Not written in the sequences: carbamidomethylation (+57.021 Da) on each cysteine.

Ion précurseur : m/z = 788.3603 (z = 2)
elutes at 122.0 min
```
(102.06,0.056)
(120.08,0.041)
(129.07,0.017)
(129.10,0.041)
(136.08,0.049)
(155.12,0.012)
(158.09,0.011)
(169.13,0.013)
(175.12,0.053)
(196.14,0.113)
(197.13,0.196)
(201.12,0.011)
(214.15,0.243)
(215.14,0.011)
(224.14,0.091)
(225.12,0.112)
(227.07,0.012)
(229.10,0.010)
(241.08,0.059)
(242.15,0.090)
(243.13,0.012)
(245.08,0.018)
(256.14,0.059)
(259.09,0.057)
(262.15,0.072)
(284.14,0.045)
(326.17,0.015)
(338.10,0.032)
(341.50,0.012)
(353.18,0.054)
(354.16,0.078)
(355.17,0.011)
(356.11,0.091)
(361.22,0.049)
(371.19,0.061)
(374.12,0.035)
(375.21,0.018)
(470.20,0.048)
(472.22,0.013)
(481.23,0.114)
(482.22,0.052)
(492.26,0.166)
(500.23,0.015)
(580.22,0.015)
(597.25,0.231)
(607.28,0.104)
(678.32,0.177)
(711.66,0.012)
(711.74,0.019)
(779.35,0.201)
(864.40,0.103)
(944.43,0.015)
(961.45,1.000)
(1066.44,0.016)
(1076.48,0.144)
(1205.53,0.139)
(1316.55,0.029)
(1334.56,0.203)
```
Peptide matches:
  QLQ[+0.9840]EDPWSDMVAR	99%
Calculated monoisotopic mass: 1574.7035 Da; Precursor neutral mass: 1574.706 Da; Residues whose order the peaks leave open: Q1-L2, S8-A12
Peaks accounted for:
175.12,y1+
678.32,y6+
864.40,y7+
961.45,y8+
481.23,y8++
1076.48,y9+
1205.53,y10+
1334.56,y11+
242.15,b2+
371.19,b3+
500.23,b4+
158.09,y1-NH3+
944.43,y8-NH3+
472.22,y8-H2O++
1316.55,y11-H2O+
224.14,b2-H2O+
225.12,b2-NH3+
353.18,b3-H2O+
354.16,b3-NH3+
482.22,b4-H2O+
597.25,b5-H2O+
214.15,a2+
779.35,p-H2O++
215.14,int. LQ[+0.9840]-CO
227.07,int. ED-H2O
241.08,int. Q[+0.9840]E-H2O
243.13,int. LQ[+0.9840]
245.08,int. ED
256.14,int. PW-CO
259.09,int. Q[+0.9840]E
284.14,int. PW
356.11,int. Q[+0.9840]ED-H2O
374.12,int. Q[+0.9840]ED
102.06,imm(E)

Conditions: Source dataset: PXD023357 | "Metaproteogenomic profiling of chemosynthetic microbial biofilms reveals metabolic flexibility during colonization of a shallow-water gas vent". Recorded for this sample: organism: microbial mat metagenome (Epsilon- and Gammaproteobacteria); material: filamentous microbial biofilm; setting: shallow-water marine gas vent, about 3 m depth; extract: total protein, Laemmli buffer and urea, in-gel trypsin digest; method: label-free nanoLC-MS/MS, C18, Q Exactive HF, data-dependent acquisition. Protease: trypsin.